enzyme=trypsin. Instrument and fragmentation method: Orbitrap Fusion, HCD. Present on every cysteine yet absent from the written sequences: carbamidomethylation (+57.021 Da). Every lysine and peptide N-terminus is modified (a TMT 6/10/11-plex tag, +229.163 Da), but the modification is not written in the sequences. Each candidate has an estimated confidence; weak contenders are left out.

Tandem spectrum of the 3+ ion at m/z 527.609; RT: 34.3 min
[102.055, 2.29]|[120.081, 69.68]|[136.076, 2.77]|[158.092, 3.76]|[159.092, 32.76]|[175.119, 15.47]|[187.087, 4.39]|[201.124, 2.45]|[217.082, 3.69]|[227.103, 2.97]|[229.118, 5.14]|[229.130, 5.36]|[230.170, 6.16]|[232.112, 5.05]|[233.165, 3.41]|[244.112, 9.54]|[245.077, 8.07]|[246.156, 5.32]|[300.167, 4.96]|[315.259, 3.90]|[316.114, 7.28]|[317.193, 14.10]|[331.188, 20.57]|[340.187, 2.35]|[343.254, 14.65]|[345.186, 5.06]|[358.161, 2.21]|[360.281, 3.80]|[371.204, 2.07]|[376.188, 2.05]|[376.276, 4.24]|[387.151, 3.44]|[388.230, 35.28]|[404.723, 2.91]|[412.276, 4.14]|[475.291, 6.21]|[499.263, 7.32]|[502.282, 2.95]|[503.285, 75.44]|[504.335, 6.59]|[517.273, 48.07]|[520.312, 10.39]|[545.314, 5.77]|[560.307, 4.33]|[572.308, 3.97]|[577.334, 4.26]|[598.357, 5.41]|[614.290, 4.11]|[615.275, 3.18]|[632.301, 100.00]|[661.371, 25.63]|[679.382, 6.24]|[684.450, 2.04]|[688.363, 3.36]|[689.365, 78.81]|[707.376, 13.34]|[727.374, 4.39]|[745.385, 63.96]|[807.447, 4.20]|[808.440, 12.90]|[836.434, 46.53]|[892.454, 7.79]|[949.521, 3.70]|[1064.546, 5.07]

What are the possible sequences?
LCWFLDEAAAR
Conf.: 0.99

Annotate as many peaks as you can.
- 175.12: y1 +R
- 246.16: y2 +A
- 317.19: y3 +A
- 388.23: y4 +A
- 517.27: y5 +E
- 632.30: y6 +D
- 745.39: y7 +L
- 892.45: y8 +F
- 343.25: b1 +L
- 503.29: b2 +C
- 689.37: b3 +W
- 836.43: b4 +F
- 949.52: b5 +L
- 1064.55: b6 +D
- 158.09: y1-NH3
- 229.13: y2-NH3
- 300.17: y3-NH3
- 371.20: y4-NH3
- 499.26: y5-H2O
- 614.29: y6-H2O
- 615.28: y6-NH3
- 727.37: y7-H2O
- 315.26: a1
- 475.29: a2
- 661.37: a3
- 808.44: a4
- 201.12: internal LD-CO
- 217.08: internal DE-CO
- 229.12: internal LD
- 245.08: internal DE
- 316.11: internal DEA
- 358.16: internal LDE
- 376.19: internal FLD
- 387.15: internal DEAA
- 102.06: Imm-E
- 120.08: Imm-F
- 159.09: Imm-W
- 230.17: tag ion

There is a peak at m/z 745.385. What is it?
The peak at m/z 745.385 belongs to y7, i.e. the last 7 residues (LDEAAAR), charge 1+.

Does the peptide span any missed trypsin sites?
There are none.

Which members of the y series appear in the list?
y1, y2, y3, y4, y5, y6, y7 and y8.